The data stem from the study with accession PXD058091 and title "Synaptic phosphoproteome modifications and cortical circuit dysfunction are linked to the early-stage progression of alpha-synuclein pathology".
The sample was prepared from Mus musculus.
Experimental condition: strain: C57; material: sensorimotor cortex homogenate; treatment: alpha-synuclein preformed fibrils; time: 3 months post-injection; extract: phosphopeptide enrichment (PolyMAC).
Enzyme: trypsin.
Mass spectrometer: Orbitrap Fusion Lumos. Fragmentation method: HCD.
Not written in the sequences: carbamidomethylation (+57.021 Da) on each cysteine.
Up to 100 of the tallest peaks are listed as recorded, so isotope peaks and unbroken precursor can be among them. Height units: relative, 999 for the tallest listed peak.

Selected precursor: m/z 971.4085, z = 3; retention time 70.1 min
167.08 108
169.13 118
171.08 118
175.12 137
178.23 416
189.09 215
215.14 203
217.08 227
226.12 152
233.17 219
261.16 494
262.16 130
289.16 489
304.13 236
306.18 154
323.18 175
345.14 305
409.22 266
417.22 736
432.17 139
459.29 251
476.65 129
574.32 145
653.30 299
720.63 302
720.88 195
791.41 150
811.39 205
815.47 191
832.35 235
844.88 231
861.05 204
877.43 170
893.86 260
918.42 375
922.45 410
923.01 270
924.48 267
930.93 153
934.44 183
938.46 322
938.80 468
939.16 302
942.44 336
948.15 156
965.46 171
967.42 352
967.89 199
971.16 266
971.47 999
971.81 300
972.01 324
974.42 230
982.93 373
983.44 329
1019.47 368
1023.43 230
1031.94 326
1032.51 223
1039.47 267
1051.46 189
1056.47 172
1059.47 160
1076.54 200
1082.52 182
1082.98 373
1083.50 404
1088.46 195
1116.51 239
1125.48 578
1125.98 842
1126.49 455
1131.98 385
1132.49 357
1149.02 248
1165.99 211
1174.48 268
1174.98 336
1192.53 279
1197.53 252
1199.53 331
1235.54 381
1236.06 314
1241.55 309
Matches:
1. SEQSSMSIEFGQES(ph)PEHSLAM(ox)DFSR (highly likely)
PTMs: phosphorylation on S14 and oxidation on M21
Calculated mass: 2911.1678 Da
Precursor mass error: +12.3 ppm
Bonds covered: 10 of 24
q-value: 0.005
Source protein: Microtubule-associated protein 1B (Map1b, P14873)
Organism: Mus musculus
Neutral mass: 2911.204 Da
Peak identities:
175.12  y1
189.09  a2
217.08  b2
345.14  b3
409.22  y3
432.17  b4
653.30  y11^2
791.41  y7-CH4SO
832.35  b8-H2O
844.88  y15-H3PO4^2
893.86  y15^2
942.44  y8
982.93  y17-H3PO4^2
983.44  y17-H3PO4^2 isotope
1039.47  y18-H3PO4^2
1056.47  y18-CH4SO^2
1082.98  y19-H3PO4^2
1088.46  y18^2
1131.98  y19^2
1132.49  y19^2 isotope
1235.54  y22-H3PO4^2